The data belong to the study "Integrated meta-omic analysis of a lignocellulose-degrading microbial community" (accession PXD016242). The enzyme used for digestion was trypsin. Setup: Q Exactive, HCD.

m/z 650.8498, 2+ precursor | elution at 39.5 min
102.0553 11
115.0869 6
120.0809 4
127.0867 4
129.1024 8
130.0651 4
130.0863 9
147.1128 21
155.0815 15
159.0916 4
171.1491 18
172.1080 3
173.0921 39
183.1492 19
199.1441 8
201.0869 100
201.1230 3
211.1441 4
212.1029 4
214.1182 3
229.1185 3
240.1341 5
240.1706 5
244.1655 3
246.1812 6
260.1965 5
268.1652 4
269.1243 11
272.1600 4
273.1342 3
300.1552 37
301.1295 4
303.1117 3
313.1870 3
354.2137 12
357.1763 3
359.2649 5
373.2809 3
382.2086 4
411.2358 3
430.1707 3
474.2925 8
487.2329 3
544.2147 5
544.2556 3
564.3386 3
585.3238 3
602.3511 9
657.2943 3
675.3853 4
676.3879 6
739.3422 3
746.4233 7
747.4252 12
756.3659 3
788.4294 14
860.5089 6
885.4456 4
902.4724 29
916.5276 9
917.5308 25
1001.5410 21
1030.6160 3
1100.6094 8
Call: AEVVNWQDLVK 0.99
Modified residues: none
Formula: C59H93N15O18
Monoisotopic mass: 1299.6823 Da
Matched intensity: 65%
Bonds covered: 9 of 10
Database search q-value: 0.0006
Precursor neutral mass: 1299.685 Da
Order not fixed by the main ion series: A1-E2
Peaks accounted for:
102.0553 11 E immonium
115.0869 6 ?
120.0809 4 ?
127.0867 4 ?
129.1024 8 y1-H2O
130.0651 4 ?
130.0863 9 y1-NH3
147.1128 21 y1
155.0815 15 ?
159.0916 4 W immonium
171.1491 18 int VV-CO
172.1080 3 ?
173.0921 39 a2
183.1492 19 ?
199.1441 8 int VV
201.0869 100 b2
201.1230 3 int EV-CO
211.1441 4 ?
212.1029 4 ?
214.1182 3 int VN
229.1185 3 int EV
240.1341 5 ?
240.1706 5 ?
244.1655 3 ?
246.1812 6 y2
260.1965 5 ?
268.1652 4 ?
269.1243 11 ?
272.1600 4 a3
273.1342 3 int NW-CO
300.1552 37 b3
301.1295 4 int NW
303.1117 3 ?
313.1870 3 int VVN
354.2137 12 ?
357.1763 3 int QDL
359.2649 5 y3
373.2809 3 ?
382.2086 4 ?
411.2358 3 ?
430.1707 3 int WQD
474.2925 8 y4
487.2329 3 ?
544.2147 5 int NWQD
544.2556 3 ?
564.3386 3 ?
585.3238 3 y5-NH3
602.3511 9 y5
657.2943 3 ?
675.3853 4 ?
676.3879 6 ?
739.3422 3 ?
746.4233 7 ?
747.4252 12 ?
756.3659 3 ?
788.4294 14 y6
860.5089 6 ?
885.4456 4 y7-NH3
902.4724 29 y7
916.5276 9 ?
917.5308 25 ?
1001.5410 21 y8
1030.6160 3 ?
1100.6094 8 y9